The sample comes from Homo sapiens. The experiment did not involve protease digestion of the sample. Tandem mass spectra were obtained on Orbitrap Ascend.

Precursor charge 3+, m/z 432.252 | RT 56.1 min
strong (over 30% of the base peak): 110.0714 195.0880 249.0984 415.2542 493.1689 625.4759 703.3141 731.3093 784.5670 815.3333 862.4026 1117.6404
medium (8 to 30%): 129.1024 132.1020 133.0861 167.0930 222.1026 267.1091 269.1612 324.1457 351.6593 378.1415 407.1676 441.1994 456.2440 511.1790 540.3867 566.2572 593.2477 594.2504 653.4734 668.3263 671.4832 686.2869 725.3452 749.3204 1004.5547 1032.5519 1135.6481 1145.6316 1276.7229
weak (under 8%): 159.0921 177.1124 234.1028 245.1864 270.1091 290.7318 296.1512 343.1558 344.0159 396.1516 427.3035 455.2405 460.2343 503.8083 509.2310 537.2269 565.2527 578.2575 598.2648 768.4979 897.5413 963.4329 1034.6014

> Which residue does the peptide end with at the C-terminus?
Leucine or isoleucine (L/I)

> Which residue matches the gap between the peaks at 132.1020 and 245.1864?
gap=113.0844; residue=leucine or isoleucine (L/I); residue mass=113.0841

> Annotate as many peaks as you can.
imm H: 110.0714
y1: 132.1020
y2: 245.1864
b2-18: 249.0984
b2: 267.1091
b3-18: 378.1415
b3: 396.1516
int. IKKG: 427.3035
b8-18^2: 460.2343
b4-18: 493.1689
b4: 511.1790
y6: 671.4832
y7: 784.5670
b9-18: 1032.5519
b10-18: 1145.6316

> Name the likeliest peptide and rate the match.
* EHEDIKKGILL	confident